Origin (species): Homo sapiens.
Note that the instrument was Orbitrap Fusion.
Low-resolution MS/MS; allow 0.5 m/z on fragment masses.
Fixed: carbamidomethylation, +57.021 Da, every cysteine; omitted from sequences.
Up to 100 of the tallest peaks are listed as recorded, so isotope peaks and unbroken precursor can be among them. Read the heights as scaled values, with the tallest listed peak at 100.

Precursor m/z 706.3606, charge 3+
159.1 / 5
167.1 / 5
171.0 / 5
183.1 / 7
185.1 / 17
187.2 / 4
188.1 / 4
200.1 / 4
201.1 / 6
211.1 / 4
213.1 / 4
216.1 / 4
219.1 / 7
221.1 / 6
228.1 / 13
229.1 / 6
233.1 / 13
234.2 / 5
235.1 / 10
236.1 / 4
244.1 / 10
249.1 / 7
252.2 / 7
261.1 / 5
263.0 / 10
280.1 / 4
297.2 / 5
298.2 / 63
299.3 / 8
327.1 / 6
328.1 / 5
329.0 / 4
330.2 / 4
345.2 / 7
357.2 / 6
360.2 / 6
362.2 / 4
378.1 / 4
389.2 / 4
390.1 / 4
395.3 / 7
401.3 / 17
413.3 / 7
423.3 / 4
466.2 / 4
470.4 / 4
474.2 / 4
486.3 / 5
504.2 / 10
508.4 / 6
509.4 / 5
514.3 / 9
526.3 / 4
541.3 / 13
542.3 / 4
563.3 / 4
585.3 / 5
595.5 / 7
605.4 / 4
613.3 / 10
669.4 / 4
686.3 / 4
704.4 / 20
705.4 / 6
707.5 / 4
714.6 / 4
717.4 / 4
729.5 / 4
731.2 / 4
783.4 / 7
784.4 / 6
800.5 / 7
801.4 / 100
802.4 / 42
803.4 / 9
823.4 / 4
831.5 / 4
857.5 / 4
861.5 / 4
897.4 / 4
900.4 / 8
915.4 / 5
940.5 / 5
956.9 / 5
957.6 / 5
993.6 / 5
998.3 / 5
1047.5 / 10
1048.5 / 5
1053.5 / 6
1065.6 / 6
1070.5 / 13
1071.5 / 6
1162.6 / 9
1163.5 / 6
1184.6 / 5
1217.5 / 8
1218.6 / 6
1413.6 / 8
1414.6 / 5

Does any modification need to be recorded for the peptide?
Yep: a heavy SILAC label on K8 and a heavy SILAC label on R17.

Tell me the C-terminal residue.
Arginine (R)

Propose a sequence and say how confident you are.
#1 INETFVDK(+8.01)DFVPYQDIR(+10.01)	firm, 99%

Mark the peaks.
801.4 (y6) | 298.2 (y2) | 802.4 (y6 isotope) | 704.4 (y5 or b6) | 401.3 (y6 2+) | 185.1 (y1) | 1070.5 (b9) | 541.3 (y4) | 228.1 (b2) | 1047.5 (y8) | 1162.6 (y9) | 1413.6 (y11 or b12) | 900.4 (y7) | 1217.5 (b10) | 413.3 (y3) | 783.4 (y6-H2O) | 357.2 (b3) | 1218.6 (b10 isotope) | 1163.5 (y9 isotope) | 1071.5 (b9 isotope) | 1048.5 (y8 isotope) | 167.1 (y1-H2O) | 211.1 (b2-NH3) | 542.3 (y4 isotope) | 200.1 (a2) | 605.4 (b5)

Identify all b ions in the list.
b2, b3, b5, b9 and b10.

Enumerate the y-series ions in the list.
y1, y2, y3, y4, y6, y7, y8 and y9.

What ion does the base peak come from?
Peak m/z 801.4 -> y6: the last 6 residues (PYQDIR), charge 1+.